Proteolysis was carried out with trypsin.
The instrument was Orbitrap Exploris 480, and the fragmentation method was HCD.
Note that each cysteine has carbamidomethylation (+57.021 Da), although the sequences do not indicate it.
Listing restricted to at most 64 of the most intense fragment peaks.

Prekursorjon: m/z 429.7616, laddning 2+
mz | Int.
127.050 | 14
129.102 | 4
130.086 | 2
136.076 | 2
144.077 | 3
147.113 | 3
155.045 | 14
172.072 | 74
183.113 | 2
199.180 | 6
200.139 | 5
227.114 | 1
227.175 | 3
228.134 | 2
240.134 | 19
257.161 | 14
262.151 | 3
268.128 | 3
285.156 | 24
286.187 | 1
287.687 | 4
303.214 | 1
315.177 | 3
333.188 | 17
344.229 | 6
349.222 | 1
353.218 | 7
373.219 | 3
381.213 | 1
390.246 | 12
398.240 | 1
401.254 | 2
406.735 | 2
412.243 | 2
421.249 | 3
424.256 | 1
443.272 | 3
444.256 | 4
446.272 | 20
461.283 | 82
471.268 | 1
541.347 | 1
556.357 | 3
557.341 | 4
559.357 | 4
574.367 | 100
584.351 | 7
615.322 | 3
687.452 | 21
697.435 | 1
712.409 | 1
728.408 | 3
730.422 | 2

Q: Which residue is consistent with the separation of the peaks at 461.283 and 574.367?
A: A difference of 113.084 is observed; it matches leucine or isoleucine (L/I), residue mass 113.084.

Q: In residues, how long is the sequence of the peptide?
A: Peptide length = 8 residues.

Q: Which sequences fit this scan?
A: GNILASRK - confident

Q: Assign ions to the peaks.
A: 574.367 y_5, 461.283 y_4, 172.072 b_2, 285.156 b_3, 687.452 y_6, 257.161 a_3, 155.045 b_2-NH3, 390.246 y_3, 344.229 y_6^2, 199.180 IL-CO internal, 200.139 NI-CO internal, 557.341 y_5-NH3, 287.687 y_5^2, 129.102 y_1-H2O, 444.256 y_4-NH3, 268.128 b_3-NH3, 421.249 prec-NH3^2, 315.177 ASR internal, 443.272 y_4-H2O, 227.175 IL internal, 144.077 a_2, 556.357 y_5-H2O, 147.113 y_1, 373.219 y_3-NH3, 130.086 y_1-NH3, 228.134 NI internal, 401.254 y_7^2, 398.240 b_4, 303.214 y_2, 286.187 y_2-NH3, 712.409 b_7, 381.213 b_4-NH3

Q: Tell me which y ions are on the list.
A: y1, y2, y3, y4, y5, y6 and y7.

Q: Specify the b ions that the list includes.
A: b2, b3, b4 and b7.